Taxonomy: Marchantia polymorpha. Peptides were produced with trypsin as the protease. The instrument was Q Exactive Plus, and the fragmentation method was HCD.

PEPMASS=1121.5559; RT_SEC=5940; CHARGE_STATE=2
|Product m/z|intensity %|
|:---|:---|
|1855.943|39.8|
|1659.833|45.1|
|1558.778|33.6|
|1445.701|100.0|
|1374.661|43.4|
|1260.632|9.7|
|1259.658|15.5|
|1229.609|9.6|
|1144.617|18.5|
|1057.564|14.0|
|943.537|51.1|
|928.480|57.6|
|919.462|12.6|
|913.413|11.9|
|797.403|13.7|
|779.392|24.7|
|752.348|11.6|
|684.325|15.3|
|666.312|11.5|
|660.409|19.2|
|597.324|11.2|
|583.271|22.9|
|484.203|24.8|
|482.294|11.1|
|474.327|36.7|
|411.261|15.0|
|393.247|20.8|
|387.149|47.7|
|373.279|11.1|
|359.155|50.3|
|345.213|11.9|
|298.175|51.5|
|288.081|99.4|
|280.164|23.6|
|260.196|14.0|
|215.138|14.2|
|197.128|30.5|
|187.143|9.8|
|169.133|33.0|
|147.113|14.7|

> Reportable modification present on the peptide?
Yes. Modification entry: deamidation on N1.

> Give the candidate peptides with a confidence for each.
N[Deamidated]GDVPVTIADDSNPWWTLLK
Posterior probability: 0.98

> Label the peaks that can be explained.
1445.701 is y12; 288.081 is b3; 928.480 is y16 2+; 298.175 is int PVT; 943.537 is y7; 359.155 is a4; 387.149 is b4; 1659.833 is y14; 1374.661 is y11; 1855.943 is y16; 474.327 is y4; 1558.778 is y13; 169.133 is int VP-CO; 197.128 is int VP; 484.203 is b5; 779.392 is b8-H2O; 280.164 is int PVT-H2O; 583.271 is b6; 660.409 is y5; 1144.617 is y9; 684.325 is b7; 411.261 is int PVTI; 147.113 is y1; 215.138 is int TI; 260.196 is y2; 1057.564 is y8; 797.403 is b8; 919.462 is y16-H2O 2+; 666.312 is b7-H2O; 597.324 is int PVTIAD; 373.279 is y3; 482.294 is int PVTIA; 187.143 is int TI-CO

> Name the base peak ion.
The annotation at m/z 1445.701 is y12, which stands for the last 12 residues (ADDSNPWWTLLK), charge 1+.

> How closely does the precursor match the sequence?
Calculated m/z: 1121.5550; error: +0.8 ppm.